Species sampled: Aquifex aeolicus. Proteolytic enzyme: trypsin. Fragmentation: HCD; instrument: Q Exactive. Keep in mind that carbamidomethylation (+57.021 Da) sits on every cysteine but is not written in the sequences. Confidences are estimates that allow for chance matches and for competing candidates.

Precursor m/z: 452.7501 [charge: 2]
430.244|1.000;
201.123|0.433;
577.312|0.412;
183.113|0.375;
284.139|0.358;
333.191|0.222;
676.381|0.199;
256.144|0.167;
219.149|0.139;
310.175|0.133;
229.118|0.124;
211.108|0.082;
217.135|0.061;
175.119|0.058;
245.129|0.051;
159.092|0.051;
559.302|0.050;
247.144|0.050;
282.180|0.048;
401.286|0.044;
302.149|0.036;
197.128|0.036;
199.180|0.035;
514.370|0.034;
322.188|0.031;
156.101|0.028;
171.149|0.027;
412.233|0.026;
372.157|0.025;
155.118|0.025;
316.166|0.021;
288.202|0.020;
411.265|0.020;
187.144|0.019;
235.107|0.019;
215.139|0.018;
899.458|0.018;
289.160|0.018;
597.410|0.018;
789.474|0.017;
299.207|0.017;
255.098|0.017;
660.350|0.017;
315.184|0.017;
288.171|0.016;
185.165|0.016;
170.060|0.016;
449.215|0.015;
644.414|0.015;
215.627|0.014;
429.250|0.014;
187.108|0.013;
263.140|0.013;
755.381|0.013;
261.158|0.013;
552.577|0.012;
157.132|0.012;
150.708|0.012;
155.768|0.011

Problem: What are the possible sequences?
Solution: EVVFPWK
Match probability: 0.99
Other possibilities: nothing close

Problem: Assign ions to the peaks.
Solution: y2 +WK = 333.19; y3 +P = 430.24; y4 +F = 577.31; y4(2+) = 289.16; y5 +V = 676.38; b2 +EV = 229.12; y2-H2O = 315.18; y2-NH3 = 316.17; y3-H2O = 412.23; y4-H2O = 559.30; b2-H2O = 211.11; b3-H2O = 310.18; a2 = 201.12; internal FP-CO = 217.14; internal VF-CO = 219.15; internal FP = 245.13; internal VF = 247.14; internal PW-CO = 256.14; internal PW = 284.14; imm. W = 159.09

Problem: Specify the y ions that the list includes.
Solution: y2, y3, y4 and y5.

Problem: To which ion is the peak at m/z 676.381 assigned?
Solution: You are looking at y5 at m/z 676.381, which corresponds to the last 5 residues (VFPWK), charge 1+.